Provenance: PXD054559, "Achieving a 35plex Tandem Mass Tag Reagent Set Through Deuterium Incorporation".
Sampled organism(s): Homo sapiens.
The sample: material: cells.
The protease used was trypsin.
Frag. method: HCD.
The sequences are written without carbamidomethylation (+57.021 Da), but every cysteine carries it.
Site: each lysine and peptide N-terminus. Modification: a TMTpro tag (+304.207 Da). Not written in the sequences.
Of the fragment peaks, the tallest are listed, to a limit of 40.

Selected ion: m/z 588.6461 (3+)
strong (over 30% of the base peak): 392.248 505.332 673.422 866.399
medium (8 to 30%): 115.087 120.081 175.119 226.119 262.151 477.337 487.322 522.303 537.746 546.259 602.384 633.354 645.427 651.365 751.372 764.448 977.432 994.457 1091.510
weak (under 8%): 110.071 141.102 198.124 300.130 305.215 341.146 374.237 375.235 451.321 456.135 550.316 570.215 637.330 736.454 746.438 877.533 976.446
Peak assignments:
- y1, 175.119
- y2, 262.151
- y3, 375.235
- y4, 522.303
- y5, 637.330
- y6, 751.372
- y7, 866.399
- y8, 994.457
- y9, 1091.510
- y9^2, 546.259
- b1, 392.248
- b2, 505.332
- b3, 602.384
- b4, 673.422
- y8-H2O, 976.446
- y8-NH3, 977.432
- y9-NH3^2, 537.746
- b2-H2O, 487.322
- a2, 477.337
- a4, 645.427
- PQ-CO internal, 198.124
- PQ internal, 226.119
- PQD internal, 341.146
- PQDND internal, 570.215
- F immonium, 120.081
- cleaved tag, 305.215
Interpretation: SLPAPQDNDFLSR
Assignment confidence: 99%
Mods: only the fixed ones
Precursor mass error: -0.6 ppm
Explained intensity: 81%
Bond coverage: 12 of 12
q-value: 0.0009
Protein match: Receptor-interacting serine/threonine-protein kinase 2 (RIPK2, O43353)
Residues: 363-375
Taxon: Homo sapiens
Observed mass: 1762.916 Da
Order not fixed by the main ion series: none